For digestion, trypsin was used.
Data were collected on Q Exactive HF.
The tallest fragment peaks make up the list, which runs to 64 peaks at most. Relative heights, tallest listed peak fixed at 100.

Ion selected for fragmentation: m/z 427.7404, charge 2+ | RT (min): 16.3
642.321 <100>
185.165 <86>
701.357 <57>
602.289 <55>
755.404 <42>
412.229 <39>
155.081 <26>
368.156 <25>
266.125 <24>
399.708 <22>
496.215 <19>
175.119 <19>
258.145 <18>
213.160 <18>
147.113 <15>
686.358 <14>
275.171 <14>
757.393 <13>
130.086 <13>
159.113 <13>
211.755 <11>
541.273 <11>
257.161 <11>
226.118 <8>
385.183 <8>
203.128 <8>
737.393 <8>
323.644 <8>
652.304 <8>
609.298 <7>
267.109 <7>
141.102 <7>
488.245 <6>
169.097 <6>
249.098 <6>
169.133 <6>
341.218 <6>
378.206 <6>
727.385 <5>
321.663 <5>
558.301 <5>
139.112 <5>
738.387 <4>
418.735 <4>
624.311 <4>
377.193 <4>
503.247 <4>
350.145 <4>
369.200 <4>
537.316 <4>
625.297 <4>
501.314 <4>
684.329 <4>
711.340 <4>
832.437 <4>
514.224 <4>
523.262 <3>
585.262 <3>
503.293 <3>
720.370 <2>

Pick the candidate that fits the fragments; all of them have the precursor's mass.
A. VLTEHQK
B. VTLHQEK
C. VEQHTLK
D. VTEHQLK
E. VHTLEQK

Candidate A, VLTEHQK.

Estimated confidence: 99%
Explained peaks: 147.113 is y1, 275.171 is y2, 412.229 is y3, 541.273 is y4, 642.321 is y5, 321.663 is y5++, 755.404 is y6, 378.206 is y6++, 213.160 is b2, 130.086 is y1-NH3, 257.161 is y2-H2O, 258.145 is y2-NH3, 523.262 is y4-H2O, 624.311 is y5-H2O, 625.297 is y5-NH3, 737.393 is y6-H2O, 369.200 is y6-H2O++, 185.165 is a2, 418.735 is p-H2O++, 249.098 is int EH-H2O, 266.125 is int HQ, 267.109 is int EH, 350.145 is int TEH-H2O, 368.156 is int TEH, 496.215 is int TEHQ